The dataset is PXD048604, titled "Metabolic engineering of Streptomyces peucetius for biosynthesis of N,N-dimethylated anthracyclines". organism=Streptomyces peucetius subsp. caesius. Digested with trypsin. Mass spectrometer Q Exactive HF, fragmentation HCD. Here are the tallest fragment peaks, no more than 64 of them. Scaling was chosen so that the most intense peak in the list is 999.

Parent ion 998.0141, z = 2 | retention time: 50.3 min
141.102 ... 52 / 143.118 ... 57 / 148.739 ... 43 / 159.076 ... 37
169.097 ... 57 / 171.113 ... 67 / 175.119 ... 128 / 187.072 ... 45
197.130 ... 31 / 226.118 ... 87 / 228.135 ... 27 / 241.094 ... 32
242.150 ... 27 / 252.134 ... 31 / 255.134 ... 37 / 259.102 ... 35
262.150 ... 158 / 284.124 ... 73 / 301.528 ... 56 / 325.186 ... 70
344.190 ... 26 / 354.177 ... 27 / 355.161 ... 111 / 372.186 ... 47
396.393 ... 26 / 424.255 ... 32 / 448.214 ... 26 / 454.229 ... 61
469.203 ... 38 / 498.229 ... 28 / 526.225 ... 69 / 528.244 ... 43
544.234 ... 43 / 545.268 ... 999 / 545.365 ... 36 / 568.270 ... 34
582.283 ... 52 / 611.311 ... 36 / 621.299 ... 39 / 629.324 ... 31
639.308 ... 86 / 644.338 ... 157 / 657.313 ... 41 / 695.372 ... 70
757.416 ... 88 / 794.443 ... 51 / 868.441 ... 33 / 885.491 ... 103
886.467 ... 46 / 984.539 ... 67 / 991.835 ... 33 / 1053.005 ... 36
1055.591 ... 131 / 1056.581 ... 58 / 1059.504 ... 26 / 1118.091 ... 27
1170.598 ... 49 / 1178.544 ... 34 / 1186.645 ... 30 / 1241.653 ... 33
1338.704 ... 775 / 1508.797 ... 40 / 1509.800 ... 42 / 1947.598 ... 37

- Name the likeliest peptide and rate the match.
  DAVGGSGLPADAVQLVPGESR
Confidence in the match: confident, 99%

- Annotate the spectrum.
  [(141.102, "PA-CO internal"), (143.118, "AV-CO internal"), (159.076, "a2"), (169.097, "PA internal"), (171.113, "AV internal"), (175.119, "y1"), (187.072, "b2"), (197.130, "VP internal"), (228.135, "VQ internal"), (242.150, "QL internal"), (259.102, "GGSG internal"), (262.150, "y2"), (284.124, "PAD internal"), (355.161, "PADA internal"), (448.214, "y4"), (454.229, "PADAV internal"), (469.203, "b6-H2O"), (526.225, "b7-H2O"), (528.244, "y5-NH3"), (544.234, "b7"), (545.268, "y5"), (629.324, "a8"), (639.308, "b8-H2O"), (644.338, "y6"), (657.313, "b8"), (757.416, "y7"), (868.441, "y8-NH3"), (885.491, "y8"), (984.539, "y9"), (1055.591, "y10"), (1170.598, "y11"), (1241.653, "y12"), (1338.704, "y13"), (1508.797, "y15"), (1509.800, "y15 M+1")]